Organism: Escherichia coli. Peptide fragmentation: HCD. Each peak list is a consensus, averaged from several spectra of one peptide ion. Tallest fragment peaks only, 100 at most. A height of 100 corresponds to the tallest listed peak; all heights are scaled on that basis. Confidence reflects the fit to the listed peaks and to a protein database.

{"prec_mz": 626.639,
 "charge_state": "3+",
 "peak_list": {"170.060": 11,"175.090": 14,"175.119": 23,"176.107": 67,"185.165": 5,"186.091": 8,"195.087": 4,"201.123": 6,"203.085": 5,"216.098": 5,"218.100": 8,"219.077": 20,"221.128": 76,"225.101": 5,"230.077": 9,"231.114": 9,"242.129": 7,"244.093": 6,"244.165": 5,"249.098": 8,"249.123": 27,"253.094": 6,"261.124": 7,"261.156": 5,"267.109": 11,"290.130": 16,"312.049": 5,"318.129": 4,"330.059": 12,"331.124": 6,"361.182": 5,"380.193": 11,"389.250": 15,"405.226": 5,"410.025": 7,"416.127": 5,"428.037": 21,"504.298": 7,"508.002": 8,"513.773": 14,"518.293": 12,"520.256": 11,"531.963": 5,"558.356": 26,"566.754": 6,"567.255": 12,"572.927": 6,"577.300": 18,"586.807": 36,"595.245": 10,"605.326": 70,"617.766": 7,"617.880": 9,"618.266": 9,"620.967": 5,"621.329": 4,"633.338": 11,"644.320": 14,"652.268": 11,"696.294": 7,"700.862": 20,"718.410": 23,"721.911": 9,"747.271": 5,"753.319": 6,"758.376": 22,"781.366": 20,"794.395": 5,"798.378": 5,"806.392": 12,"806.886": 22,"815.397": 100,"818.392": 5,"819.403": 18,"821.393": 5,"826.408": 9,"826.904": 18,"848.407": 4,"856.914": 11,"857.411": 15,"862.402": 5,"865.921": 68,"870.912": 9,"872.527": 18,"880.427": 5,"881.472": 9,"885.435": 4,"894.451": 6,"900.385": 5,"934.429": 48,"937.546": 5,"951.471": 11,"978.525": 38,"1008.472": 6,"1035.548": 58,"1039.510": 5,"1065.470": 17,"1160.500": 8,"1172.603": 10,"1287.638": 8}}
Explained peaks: 175.119 -> y_1, 389.250 -> y_3, 518.293 -> y_4, 605.326 -> y_5, 718.410 -> y_6, 881.472 -> y_7, 978.525 -> y_8, 1035.548 -> y_9, 1172.603 -> y_10, 586.807 -> y_10^2+, 1287.638 -> y_11, 644.320 -> y_11^2+, 700.862 -> y_12^2+, 758.376 -> y_13^2+, 815.397 -> y_14^2+, 865.921 -> y_15^2+, 249.123 -> b_2, 900.385 -> b_8, 1160.500 -> b_10, 806.392 -> y_14-H2O^2+, 806.886 -> y_14-NH3^2+, 856.914 -> y_15-H2O^2+, 857.411 -> y_15-NH3^2+, 231.114 -> b_2-H2O, 221.128 -> a_2, 620.967 -> parent-NH3^3+, 195.087 -> int. HG, 201.123 -> int. IS, 216.098 -> int. TN, 225.101 -> int. DH-CO, 230.077 -> int. ND, 253.094 -> int. DH, 261.124 -> int. PY, 318.129 -> int. SET, 331.124 -> int. TND
Best candidate: FTNDLDHGPYISETLR
Match probability: 99%
Mods: none | Intensity explained: 53% | Protein's organism: Escherichia coli | Stretches of unproven order: T14-L15